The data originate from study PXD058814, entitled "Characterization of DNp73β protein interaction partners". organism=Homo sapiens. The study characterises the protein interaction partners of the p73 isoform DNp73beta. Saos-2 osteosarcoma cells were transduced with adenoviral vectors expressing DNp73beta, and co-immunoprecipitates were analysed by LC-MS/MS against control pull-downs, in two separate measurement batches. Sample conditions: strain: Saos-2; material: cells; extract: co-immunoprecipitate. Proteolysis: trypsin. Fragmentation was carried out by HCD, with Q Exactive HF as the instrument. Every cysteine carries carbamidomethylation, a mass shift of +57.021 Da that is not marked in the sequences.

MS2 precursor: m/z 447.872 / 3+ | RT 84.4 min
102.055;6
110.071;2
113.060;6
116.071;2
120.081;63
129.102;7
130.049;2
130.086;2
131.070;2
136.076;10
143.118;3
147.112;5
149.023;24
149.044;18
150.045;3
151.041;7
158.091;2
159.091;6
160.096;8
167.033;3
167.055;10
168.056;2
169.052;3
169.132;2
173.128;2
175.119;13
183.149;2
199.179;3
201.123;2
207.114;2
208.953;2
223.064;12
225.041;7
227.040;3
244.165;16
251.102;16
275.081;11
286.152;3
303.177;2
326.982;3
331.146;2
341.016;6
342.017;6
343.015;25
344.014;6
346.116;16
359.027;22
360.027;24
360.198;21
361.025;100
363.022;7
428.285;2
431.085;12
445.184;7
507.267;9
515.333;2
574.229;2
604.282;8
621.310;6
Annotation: 175.119 y(1), 303.177 y(2), 360.198 y(3), 507.267 y(4), 621.310 y(5), 275.081 b(2), 346.116 b(3), 445.184 b(4), 574.229 b(5), 158.091 y(1)-NH3, 286.152 y(2)-NH3, 604.282 y(5)-NH3, 102.055 immonium E, 120.081 immonium F
Assignment: NCAVEFNFGQR, probability 0.99
Mods: only the fixed ones
Theoretical neutral mass: 1340.5932 Da
Explained intensity: 29%
Bond coverage: 9 of 10
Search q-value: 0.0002
Protein's organism: Homo sapiens
Observed mass: 1340.594 Da